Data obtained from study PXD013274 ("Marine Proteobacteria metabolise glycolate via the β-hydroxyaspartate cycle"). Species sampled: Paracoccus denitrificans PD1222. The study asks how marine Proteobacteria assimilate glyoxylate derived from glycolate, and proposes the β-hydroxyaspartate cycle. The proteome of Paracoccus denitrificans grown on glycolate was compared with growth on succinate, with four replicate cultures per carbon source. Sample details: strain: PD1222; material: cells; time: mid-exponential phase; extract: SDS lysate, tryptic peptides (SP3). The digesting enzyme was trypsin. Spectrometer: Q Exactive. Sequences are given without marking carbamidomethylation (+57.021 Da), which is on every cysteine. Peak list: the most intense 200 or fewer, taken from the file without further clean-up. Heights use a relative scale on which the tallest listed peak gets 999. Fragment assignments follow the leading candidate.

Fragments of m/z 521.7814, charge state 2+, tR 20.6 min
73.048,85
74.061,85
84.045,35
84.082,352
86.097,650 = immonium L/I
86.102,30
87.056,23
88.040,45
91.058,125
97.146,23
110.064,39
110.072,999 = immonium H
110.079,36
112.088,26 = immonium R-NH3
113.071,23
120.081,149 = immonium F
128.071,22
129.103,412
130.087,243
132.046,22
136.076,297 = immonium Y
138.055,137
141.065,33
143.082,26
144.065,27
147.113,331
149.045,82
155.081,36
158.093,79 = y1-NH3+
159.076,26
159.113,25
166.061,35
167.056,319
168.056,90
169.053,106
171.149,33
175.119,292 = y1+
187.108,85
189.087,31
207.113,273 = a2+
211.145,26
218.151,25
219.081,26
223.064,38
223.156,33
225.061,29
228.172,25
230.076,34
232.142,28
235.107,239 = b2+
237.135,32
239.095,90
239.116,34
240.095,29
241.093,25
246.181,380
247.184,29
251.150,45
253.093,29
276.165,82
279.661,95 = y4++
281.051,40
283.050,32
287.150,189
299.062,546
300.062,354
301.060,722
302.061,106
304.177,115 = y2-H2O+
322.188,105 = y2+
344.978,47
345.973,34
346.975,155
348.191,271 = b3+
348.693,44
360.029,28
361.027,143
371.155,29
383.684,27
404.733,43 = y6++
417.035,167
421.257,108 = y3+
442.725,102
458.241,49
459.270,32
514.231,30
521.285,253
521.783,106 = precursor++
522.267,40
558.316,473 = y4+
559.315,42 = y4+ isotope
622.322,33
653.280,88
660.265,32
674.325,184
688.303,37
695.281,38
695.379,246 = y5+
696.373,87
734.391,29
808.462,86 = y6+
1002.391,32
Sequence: AYLHHVFR
Confidence: 0.99
Mods: none
Theoretical neutral mass: 1041.5508 Da
Precursor error: -2.5 ppm
Share of listed intensity explained: 38%
Bond coverage: 6 of 7
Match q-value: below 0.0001
Precursor neutral mass: 1041.548 Da
Order not shown by the fragments: A1-Y2